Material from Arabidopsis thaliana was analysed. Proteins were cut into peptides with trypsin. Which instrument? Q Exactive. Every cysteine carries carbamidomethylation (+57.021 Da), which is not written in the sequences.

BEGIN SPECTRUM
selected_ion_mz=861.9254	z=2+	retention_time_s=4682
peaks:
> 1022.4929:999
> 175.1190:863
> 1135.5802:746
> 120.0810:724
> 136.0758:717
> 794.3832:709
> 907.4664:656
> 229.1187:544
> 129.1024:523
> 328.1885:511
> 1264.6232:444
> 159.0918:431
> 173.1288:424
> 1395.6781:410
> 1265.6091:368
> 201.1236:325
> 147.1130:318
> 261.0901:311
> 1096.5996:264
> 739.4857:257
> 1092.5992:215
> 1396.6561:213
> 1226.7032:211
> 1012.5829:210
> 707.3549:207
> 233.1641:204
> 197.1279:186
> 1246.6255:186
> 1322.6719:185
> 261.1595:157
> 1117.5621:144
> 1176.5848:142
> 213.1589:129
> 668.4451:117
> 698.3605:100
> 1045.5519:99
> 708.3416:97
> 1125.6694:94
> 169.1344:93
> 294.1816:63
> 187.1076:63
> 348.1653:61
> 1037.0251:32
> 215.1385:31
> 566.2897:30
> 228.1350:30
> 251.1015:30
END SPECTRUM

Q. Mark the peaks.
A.
175.1190 y1+ +R
707.3549 y6+
794.3832 y7+ +S
907.4664 y8+ +L
1022.4929 y9+ +D
1135.5802 y10+ +L
1264.6232 y11+ +E
1395.6781 y12+ +M
229.1187 b2+ +LD
328.1885 b3+ +V
1117.5621 y10-H2O+
1246.6255 y11-H2O+
201.1236 a2+
187.1076 int. SV
261.0901 int. ME

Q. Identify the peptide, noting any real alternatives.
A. LDVMELDLSSMQSVR (prob. 0.99)